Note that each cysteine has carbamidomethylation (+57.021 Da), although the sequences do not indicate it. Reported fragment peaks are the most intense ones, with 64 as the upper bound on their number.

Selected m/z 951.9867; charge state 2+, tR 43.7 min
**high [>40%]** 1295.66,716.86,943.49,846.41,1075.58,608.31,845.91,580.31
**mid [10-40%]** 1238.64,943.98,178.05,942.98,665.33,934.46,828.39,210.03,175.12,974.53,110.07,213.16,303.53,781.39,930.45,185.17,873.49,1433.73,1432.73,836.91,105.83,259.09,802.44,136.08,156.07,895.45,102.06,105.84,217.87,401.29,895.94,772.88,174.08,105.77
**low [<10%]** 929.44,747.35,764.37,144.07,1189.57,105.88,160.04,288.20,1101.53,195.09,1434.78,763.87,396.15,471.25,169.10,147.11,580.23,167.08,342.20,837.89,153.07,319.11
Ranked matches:
1. LVEEHGYTTASANELLR (99%)
Chemical formula: C82H131N23O29
Calculated monoisotopic mass: 1901.9483 Da
From protein: PrkA family serine protein kinase (KB449_06955, A0ABT6TCZ9)
Position in protein: 607-623
Neutral mass: 1901.959 Da
Residues the ladder does not order: S11-E14
Assigned peaks:
immonium E: 102.06
immonium H: 110.07
immonium Y: 136.08
y1: 175.12
a2: 185.17
internal HG: 195.09
b2: 213.16
internal EE: 259.09
y2: 288.20
b3: 342.20
internal EEH: 396.15
y3: 401.29
b4: 471.25
a5: 580.31
b5: 608.31
b6: 665.33
y13++: 716.86
y14-NH3++: 772.88
y14++: 781.39
y7: 802.44
b7: 828.39
y15-H2O++: 836.91
y15++: 845.91
y15++ isotope: 846.41
y8: 873.49
y16++: 895.45
b8: 929.44
precursor-H2O++: 942.98
precursor-NH3++: 943.49
y9: 974.53
y10: 1075.58
b10: 1101.53
y11: 1238.64
y12: 1295.66
y13: 1432.73
y13 isotope: 1433.73

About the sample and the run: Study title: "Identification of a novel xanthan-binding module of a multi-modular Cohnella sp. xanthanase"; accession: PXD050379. The sample was prepared from Cohnella sp. The sample: strain: 56 VKM B-36720; genome: JAZDQE000000000; material: culture supernatant (secretome); extract: in-gel tryptic digest. Protease used: trypsin. These are HCD spectra acquired on Q Exactive HF.